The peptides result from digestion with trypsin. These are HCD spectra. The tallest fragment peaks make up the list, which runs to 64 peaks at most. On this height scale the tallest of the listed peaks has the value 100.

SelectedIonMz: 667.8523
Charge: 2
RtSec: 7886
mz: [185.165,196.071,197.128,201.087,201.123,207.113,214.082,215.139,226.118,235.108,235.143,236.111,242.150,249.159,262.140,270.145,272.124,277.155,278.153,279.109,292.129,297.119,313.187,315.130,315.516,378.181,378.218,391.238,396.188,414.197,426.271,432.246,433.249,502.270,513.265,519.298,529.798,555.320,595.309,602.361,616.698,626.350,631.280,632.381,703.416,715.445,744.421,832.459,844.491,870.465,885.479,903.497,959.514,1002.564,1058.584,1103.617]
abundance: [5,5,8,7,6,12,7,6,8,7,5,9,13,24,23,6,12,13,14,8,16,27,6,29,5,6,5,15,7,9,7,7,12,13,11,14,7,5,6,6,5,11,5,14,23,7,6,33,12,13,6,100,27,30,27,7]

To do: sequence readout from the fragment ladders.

Given a precursor m/z of 667.8523 and a charge of 2+, the neutral mass equals 1333.690 Da.

Starting from water plus a proton (19.018), the y series reads from the C-terminus:
y2 278.153: +259.135 = a mass that would fit K + M
y3 391.238: +113.085 = L/I
y4 519.298: +128.060 = Q
y5 632.381: +113.083 = L/I
y6 703.416: +71.035 = A
y7 832.459: +129.043 = E
y8 903.497: +71.038 = A
y9 1002.564: +99.067 = V
y10 1103.617: +101.053 = T
Delta mass, final y ion to intact peptide (MH+): 231.08 = a mass that would fit C + Q

From these steps alone: <gap 231.08>TVAEALQL<gap 259.135>. L = Leu or Ile.

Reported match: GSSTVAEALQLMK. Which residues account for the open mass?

GSS accounts for the 231.08 gap (calc. 231.086).
MK accounts for the 259.135 gap (calc. 259.135).
Total: 1333.691 Da calculated, 1333.690 Da from the precursor.

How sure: 0.99
Fragment matches: y8 903.497; y7 832.459; y9 1002.564; b4-18 315.130; y6 703.416; y3 391.238; y5 632.381; y2 278.153; y4 519.298; y4-17 502.270; int. LQ 242.150; int. AEA 272.124; b5-18 414.197; y10 1103.617; int. AE 201.087; b3-18 214.082; int. ALQL 426.271; y8-18 885.479; int. TV 201.123; int. ALQ 313.187